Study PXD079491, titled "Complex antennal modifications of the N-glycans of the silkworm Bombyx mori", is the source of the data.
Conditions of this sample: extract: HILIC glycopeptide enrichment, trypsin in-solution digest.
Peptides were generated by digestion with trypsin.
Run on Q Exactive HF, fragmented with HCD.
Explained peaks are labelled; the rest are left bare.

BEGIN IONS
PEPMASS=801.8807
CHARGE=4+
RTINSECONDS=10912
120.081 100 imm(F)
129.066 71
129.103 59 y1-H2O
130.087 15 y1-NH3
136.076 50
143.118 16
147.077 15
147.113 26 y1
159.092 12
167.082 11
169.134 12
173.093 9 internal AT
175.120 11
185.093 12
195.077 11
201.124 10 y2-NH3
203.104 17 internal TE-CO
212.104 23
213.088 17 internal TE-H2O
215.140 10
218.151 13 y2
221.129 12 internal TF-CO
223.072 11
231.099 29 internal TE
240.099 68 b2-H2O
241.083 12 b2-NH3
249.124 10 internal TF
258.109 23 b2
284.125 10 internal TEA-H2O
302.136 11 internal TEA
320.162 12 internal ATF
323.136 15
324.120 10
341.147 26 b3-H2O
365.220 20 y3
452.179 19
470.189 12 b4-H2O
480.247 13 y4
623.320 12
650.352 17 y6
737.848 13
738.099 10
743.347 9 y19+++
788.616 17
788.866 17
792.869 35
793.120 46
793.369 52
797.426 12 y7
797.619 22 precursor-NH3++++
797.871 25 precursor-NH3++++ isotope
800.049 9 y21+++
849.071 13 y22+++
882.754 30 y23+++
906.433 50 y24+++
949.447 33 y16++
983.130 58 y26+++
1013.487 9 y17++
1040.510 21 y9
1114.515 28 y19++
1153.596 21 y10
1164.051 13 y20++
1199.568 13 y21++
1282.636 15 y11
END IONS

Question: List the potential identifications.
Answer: EQTEATFAVSDKDDFTHELNEFGIDFAK
P(correct): 0.99

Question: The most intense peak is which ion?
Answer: It is imm(F) at m/z 120.081: the immonium ion of phenylalanine.

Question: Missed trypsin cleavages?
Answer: Missed after K12; count 1.

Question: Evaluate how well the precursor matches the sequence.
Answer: The deviation from the calculated m/z of 801.8716 is +11.4 ppm.